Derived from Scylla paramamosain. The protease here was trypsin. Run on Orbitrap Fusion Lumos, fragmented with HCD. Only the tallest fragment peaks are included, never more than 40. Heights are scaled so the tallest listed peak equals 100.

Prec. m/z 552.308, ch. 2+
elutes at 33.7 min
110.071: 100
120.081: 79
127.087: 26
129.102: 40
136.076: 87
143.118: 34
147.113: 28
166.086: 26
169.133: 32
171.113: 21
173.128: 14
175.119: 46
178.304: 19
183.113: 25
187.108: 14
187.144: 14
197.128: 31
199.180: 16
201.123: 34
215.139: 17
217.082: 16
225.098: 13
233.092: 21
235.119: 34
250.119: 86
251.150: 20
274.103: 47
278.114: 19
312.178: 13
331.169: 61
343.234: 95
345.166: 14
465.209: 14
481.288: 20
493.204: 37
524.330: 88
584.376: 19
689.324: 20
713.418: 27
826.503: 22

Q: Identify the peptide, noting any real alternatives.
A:
* NYLEGALPVK - 99%

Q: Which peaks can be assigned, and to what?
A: 129.102 (y1-H2O) | 136.076 (imm(Y)) | 147.113 (y1) | 250.119 (a2) | 278.114 (b2) | 343.234 (y3) | 584.376 (y6) | 713.418 (y7) | 826.503 (y8)

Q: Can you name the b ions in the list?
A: b2.

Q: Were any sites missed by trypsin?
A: No missed cleavages.

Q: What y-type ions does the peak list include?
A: y1, y3, y6, y7 and y8.